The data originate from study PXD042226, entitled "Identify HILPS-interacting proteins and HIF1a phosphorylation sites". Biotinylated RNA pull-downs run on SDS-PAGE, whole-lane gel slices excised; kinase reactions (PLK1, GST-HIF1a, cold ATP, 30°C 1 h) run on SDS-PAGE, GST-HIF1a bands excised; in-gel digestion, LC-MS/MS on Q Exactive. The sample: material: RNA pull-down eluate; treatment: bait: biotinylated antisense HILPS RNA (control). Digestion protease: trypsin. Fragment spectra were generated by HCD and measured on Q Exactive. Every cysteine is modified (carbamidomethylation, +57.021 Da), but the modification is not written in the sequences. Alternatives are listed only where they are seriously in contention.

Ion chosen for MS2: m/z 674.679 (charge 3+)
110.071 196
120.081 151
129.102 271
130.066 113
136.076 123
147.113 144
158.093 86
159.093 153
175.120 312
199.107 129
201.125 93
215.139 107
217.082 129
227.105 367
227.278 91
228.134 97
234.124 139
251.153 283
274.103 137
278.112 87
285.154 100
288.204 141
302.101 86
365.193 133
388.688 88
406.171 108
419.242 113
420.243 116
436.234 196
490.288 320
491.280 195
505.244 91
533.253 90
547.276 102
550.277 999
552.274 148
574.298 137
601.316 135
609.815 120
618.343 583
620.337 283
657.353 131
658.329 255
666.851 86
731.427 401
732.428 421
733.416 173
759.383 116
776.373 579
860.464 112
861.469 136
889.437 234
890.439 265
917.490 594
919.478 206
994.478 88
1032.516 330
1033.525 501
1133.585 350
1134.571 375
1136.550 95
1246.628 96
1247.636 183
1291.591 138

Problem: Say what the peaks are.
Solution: 175.120 = y1, 288.204 = y2, 419.242 = y3, 490.288 = y4, 618.343 = y5, 731.427 = y6, 860.464 = y7, 917.490 = y8, 1032.516 = y9, 1246.628 = y11, 251.153 = b2, 365.193 = b3, 436.234 = b4, 550.277 = b5, 776.373 = b7, 388.688 = b7^2+, 889.437 = b8, 1291.591 = b12, 158.093 = y1-NH3, 601.316 = y5-NH3, 533.253 = b5-NH3, 199.107 = PE-CO internal, 215.139 = LT internal, 217.082 = TD internal, 227.105 = PE internal, 274.103 = TDG internal, 302.101 = DGQ(+0.98) internal, 110.071 = imm H, 890.439 = b8 13C

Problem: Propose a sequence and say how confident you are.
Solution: {"IHNANPELTDGQ(+0.98)IQAMLR": "confident, 99%"}

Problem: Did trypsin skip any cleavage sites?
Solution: Missed cleavages: none.